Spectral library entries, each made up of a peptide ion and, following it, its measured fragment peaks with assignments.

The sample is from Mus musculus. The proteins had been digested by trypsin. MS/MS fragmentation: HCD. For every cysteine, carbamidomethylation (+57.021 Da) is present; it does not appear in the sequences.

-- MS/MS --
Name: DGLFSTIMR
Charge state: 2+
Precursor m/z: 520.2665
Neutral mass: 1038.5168
# mz	Intensity	label
120.0807	12.27	imm(F)
136.0751	5.78
149.0446	14.66
149.9519	5.25
158.8171	5.03
167.0553	13.84
173.0560	5.51	b2
173.4291	35.40
173.4484	37.52
175.1188	7.33	y1
175.3988	4.82
210.8863	5.15
258.1451	7.66	a3
286.1394	10.88	b3
289.1311	8.21	y2-NH3
299.0621	55.13
300.0618	51.86
300.8261	4.57
301.0588	13.43
338.3019	5.31
344.9786	10.93
345.9776	13.79
346.9744	5.99
360.0318	10.80
416.0377	18.53
457.6707	6.52
607.3246	65.19	y5
754.3932	100.00	y6
Estimated probability: 0.98

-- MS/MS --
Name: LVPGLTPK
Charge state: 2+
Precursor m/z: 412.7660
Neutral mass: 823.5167
# mz	Intensity	label
122.9887	5.69
123.0142	3.80
129.1020	21.94	y1-H2O
130.0860	8.87	y1-NH3
146.0270	13.75
147.1126	13.68	y1
155.0817	36.84	internal PG
160.0435	5.05
166.7161	6.07
173.4267	12.71
173.4451	34.81
175.1195	6.73
184.3071	4.92
185.1649	100.00	a2
213.1604	11.43	b2
226.1550	15.64	y2-H2O
244.1657	93.21	y2
268.1661	43.43	internal PGL
297.1933	6.49
301.1874	8.87
306.6895	39.62	y6^2
325.1858	7.25
341.2180	14.49
345.2141	20.34	y3
351.2038	49.58
352.2024	7.19
369.2140	32.74	internal PGLT
458.2972	6.56	y4
471.2968	6.69
497.3123	8.69	y5-H2O
515.3198	72.85	y5
594.3640	19.38	y6-H2O
612.3713	69.87	y6
Estimated probability: 0.99

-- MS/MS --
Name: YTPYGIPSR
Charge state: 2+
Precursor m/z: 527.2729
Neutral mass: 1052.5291
# mz	Intensity	label
120.0805	16.46
131.8650	14.58
136.0760	31.35	imm(Y)
138.2094	10.89
140.7598	14.37
150.6555	11.30
160.0424	36.40
173.4268	30.42
173.4455	76.90
176.0207	100.00
178.0154	16.65
178.0537	24.88
191.4199	12.84
192.1025	18.27
194.0305	40.75
211.0306	13.81
212.0404	43.73
216.9100	12.66
233.1283	32.47
237.1237	22.97	a2
272.1736	20.23
296.0161	16.64
298.0142	69.43
302.0179	14.15
333.4645	13.89
359.2039	26.25	y3
368.1576	15.38
518.7560	17.29	prec-NH3^2
529.3138	66.31	y5
530.3094	16.99
589.5704	16.03
591.2890	19.80
692.3751	70.21	y6
789.4273	93.75	y7
790.4197	20.51
900.4429	21.94
1060.8643	18.80
Estimated probability: 0.99

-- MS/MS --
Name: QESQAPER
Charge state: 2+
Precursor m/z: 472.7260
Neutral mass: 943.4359
# mz	Intensity	label
122.2962	7.76
122.7508	6.30
129.1019	12.64
148.9058	8.32
159.1119	8.10
171.5289	6.20
173.4353	100.00
174.8149	7.16
175.1187	32.31	y1
212.1034	26.71
240.0983	11.25	b2-H2O
241.0819	11.44	b2-NH3
279.9962	8.15
310.1059	9.70
320.2122	12.00
327.1309	10.29	b3-H2O
344.0347	9.67
368.4229	9.82
378.9218	10.53
384.1872	15.50	y3-NH3
401.2150	62.42	y3
456.2560	10.69
463.7216	31.88	prec-H2O^2
538.5692	9.02
583.2842	26.13	y5-NH3
600.3149	13.41	y5
687.3427	72.71	y6
816.3788	15.52	y7
842.6113	9.18
Estimated probability: 0.99

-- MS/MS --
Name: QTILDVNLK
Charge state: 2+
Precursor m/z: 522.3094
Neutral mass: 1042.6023
# mz	Intensity	label
129.1024	15.80	y1-H2O
140.0704	14.88
140.5620	7.59
147.1124	23.19	y1
160.0425	7.54
173.4278	13.57
173.4460	47.29
178.0535	33.86
184.1084	17.02
185.0921	21.26
187.1459	10.90
192.9983	7.93
196.0633	12.59
202.1189	9.58	a2
210.0267	9.93
212.1028	23.03	b2-H2O
214.1194	9.85	internal VN
230.1144	10.02	b2
260.1967	23.41	y2
280.1663	11.54
298.1747	9.18
300.0619	9.07
301.0588	10.19
325.1880	11.18	b3-H2O
329.1463	23.89	internal DVN
357.2133	12.18	y3-NH3
374.2411	31.23	y3
438.2706	11.76	b4-H2O
442.2296	9.72	internal LDVN
473.3109	48.63	y4
513.3041	35.28	prec-H2O^2
553.2990	48.68	b5-H2O
588.3370	100.00	y5
601.9642	7.57
652.3754	12.82
701.4212	96.04	y6
766.4102	31.10	b7-H2O
814.5051	44.95	y7
860.9413	9.28
915.5497	10.02	y8
Estimated probability: 0.99